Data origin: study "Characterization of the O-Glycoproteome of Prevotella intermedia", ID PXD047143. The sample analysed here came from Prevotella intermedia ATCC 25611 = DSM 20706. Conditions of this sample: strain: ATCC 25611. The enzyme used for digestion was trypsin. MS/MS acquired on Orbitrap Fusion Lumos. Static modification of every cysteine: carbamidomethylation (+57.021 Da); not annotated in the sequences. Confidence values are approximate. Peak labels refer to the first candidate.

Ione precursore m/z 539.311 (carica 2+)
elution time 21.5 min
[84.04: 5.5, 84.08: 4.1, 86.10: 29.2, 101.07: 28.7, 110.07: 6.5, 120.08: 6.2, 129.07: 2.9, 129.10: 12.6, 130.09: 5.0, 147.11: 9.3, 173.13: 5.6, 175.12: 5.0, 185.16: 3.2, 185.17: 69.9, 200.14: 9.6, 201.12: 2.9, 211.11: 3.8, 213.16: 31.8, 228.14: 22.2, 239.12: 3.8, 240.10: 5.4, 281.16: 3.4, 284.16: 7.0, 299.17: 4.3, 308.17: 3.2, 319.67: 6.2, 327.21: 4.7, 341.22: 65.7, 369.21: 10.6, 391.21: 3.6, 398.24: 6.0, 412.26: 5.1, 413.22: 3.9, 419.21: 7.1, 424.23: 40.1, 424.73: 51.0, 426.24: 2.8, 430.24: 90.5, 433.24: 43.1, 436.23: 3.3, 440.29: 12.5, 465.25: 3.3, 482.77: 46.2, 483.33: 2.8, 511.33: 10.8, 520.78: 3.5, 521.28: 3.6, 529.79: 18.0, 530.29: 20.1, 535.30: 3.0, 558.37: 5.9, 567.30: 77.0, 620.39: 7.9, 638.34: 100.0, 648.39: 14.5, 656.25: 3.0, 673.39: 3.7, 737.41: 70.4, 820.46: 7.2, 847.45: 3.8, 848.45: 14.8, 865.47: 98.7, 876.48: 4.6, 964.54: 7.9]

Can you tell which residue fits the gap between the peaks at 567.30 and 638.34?
Here the gap is 71.04, a match for alanine (A) with its residue mass of 71.04.

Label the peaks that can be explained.
638.34 y6; 865.47 y8; 430.24 y4; 567.30 y5; 737.41 y7; 185.17 a2; 341.22 b3; 424.73 y8-17(2+); 482.77 y9(2+); 433.24 y8(2+); 424.23 y8-18(2+); 213.16 b2; 86.10 Imm-L/I; 101.07 Imm-Q; 228.14 internal-VQ; 848.45 y8-17; 648.39 b6; 440.29 b4; 511.33 b5; 369.21 y7(2+); 200.14 internal-VQ-28; 620.39 a6; 964.54 y9; 284.16 y5(2+); 110.07 Imm-H; 319.67 y6(2+); 398.24 internal-VQVA; 84.04 Imm-Q-17; 175.12 y1; 327.21 internal-VQV; 299.17 internal-QVA; 413.22 y4-17; 847.45 y8-18; 436.23 internal-QVAH; 308.17 internal-VAH; 483.33 a5

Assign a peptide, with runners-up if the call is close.
IVQVAHPTGR
ID confidence: very high